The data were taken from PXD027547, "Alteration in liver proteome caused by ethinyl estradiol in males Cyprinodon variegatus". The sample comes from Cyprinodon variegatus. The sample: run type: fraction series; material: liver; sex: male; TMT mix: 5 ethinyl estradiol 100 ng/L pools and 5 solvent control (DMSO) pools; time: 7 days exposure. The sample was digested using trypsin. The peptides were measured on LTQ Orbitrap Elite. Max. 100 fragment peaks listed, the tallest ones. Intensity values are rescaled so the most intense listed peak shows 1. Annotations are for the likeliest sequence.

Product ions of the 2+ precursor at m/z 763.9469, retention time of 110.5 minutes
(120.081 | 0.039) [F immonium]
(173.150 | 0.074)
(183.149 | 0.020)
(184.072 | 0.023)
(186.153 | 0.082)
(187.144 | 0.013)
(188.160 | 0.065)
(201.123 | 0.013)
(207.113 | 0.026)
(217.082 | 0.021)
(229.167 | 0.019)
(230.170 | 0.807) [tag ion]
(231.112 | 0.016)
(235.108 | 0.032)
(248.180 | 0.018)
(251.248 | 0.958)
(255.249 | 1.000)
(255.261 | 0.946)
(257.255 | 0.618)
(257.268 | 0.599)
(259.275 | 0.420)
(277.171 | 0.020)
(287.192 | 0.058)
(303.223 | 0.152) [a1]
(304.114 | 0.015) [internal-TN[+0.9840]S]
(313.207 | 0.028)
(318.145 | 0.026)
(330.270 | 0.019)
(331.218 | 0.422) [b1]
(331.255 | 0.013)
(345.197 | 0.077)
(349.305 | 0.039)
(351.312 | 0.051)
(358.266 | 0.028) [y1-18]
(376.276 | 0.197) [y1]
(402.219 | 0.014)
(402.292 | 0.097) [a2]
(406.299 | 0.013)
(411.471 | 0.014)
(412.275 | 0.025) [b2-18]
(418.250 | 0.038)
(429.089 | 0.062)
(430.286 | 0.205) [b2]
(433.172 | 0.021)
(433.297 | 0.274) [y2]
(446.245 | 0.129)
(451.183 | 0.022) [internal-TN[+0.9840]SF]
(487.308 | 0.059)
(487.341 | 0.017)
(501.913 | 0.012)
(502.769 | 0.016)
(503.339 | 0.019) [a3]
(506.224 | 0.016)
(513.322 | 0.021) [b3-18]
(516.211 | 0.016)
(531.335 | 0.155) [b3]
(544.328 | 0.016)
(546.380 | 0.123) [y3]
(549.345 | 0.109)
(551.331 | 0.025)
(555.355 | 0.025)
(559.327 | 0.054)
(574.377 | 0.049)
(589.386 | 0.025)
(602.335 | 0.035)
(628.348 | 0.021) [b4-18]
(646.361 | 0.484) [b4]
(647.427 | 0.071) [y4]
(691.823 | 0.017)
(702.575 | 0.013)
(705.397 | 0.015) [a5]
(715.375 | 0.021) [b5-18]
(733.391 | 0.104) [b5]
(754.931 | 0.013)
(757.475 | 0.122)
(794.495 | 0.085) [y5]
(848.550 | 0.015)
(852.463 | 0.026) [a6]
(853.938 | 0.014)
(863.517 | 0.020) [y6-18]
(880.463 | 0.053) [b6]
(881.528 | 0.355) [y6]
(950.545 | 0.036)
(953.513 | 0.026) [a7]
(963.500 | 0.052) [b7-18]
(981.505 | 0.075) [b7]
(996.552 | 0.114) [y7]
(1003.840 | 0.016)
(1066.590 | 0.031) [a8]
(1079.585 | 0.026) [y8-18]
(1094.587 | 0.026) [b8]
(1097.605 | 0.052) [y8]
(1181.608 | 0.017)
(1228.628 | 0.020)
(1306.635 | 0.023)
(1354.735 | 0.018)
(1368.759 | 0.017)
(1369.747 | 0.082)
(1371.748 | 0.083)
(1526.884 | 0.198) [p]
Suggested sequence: [+229.1629]-TVTN[+0.9840]SFTIGK[+229.1629]
Certainty: 99%
Modifications: a TMT 6/10/11-plex tag on the N-terminus, deamidation on N4 and a TMT 6/10/11-plex tag on K10
Elemental formula: C63[13C]8H117N13[15N]2O21
Mass error: +2.3 ppm
Intensity explained: 40%
Bond coverage: 9 of 9
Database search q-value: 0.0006
Precursor neutral mass: 1525.879 Da
Order taken from the database: none